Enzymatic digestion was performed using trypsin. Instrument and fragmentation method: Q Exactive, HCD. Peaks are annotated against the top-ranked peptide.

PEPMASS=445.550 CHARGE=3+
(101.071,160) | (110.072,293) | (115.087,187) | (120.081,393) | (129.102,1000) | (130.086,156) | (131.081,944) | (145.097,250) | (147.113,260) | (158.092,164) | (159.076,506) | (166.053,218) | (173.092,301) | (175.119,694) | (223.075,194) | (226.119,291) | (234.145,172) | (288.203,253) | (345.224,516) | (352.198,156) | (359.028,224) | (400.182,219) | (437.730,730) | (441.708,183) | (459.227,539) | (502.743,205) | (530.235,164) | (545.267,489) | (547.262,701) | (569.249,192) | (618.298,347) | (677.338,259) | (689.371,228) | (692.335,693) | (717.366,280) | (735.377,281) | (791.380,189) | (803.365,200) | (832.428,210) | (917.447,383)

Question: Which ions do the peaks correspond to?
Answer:
| m/z | ion |
|---|---|
| 147.11 | y1 |
| 234.15 | y2 |
| 545.27 | y5 |
| 692.34 | y6 |
| 917.45 | y8 |
| 459.23 | y8^2 |
| 502.74 | y9^2 |
| 159.08 | b2 |
| 129.10 | y1-H2O |
| 130.09 | y1-NH3 |
| 803.37 | y7-NH3 |
| 400.18 | b5-H2O |
| 131.08 | a2 |
| 101.07 | Q immonium |
| 110.07 | H immonium |
| 120.08 | F immonium |

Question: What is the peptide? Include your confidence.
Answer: SATASPQFSSHSK
Confidence: 0.99
Not ruled out: nothing close
Likely co-fragmented peptide: RFQDAVR (2+), giving y1 175.12, y3 345.22, b4 547.26, b5 618.30, b6 717.37, y6 735.38